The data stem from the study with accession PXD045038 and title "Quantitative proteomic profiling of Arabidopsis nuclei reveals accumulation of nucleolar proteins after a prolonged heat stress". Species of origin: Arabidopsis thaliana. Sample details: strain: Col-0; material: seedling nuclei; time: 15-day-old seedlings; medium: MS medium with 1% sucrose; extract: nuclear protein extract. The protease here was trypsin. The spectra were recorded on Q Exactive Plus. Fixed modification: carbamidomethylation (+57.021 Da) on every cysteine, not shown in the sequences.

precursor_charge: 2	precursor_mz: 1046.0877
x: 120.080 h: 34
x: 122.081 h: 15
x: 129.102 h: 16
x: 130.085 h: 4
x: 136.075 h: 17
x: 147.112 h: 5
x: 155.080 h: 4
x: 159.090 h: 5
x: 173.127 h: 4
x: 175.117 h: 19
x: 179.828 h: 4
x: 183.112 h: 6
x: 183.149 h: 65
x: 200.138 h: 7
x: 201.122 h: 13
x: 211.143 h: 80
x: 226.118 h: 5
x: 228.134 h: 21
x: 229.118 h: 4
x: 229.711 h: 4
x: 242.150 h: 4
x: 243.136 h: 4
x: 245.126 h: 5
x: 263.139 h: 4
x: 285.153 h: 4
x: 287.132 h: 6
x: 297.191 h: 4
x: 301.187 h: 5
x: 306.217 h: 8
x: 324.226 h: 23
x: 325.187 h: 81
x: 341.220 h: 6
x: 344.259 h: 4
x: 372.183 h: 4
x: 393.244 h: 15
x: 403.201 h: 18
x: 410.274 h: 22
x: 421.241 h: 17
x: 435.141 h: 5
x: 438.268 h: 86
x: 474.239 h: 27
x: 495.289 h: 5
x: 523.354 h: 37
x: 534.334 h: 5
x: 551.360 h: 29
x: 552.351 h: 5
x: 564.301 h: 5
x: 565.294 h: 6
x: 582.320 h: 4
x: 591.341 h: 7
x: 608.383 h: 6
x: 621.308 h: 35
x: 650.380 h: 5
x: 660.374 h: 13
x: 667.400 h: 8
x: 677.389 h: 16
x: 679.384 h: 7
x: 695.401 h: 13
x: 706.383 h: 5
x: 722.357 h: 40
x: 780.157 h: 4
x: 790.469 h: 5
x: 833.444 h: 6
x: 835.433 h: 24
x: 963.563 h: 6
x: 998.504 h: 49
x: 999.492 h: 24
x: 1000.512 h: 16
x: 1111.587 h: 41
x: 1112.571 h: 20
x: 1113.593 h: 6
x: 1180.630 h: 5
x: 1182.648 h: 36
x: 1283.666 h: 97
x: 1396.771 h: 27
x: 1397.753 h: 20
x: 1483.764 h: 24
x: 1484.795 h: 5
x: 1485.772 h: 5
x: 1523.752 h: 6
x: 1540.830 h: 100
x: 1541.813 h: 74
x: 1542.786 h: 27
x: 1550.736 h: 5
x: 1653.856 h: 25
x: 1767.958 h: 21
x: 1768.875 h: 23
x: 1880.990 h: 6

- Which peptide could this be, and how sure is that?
  LPLNLGSITALYLTFANNR - 99%

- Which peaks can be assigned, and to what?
  1540.830 y14 | 1283.666 y11 | 438.268 b4 | 325.187 int(PLN) | 211.143 b2 | 183.149 a2 | 998.504 y8 | 1111.587 y9 | 722.357 y6 | 523.354 a5 | 1182.648 y10 | 621.308 y5 | 120.080 imm F | 551.360 b5 | 1396.771 y12 | 474.239 y4 | 1483.764 y13 | 835.433 y7 | 324.226 b3 | 410.274 a4 | 1767.958 y16 | 228.134 int(LN) | 175.117 y1 | 403.201 y3 | 421.241 b4-NH3 | 136.075 imm Y | 677.389 b7-H2O | 695.401 b7 | 201.122 int(SI) | 306.217 b3-H2O | 591.341 b6-NH3 | 200.138 int(LN-CO) | 183.112 int(SI-H2O) | 341.220 int(LNL) | 963.563 b10-NH3 | 1880.990 y17 | 608.383 b6 | 495.289 int(PLNLG) | 790.469 b8-H2O | 534.334 b5-NH3 | 173.127 int(SI-CO) | 582.320 int(PLNLGS) | 285.153 int(NLG)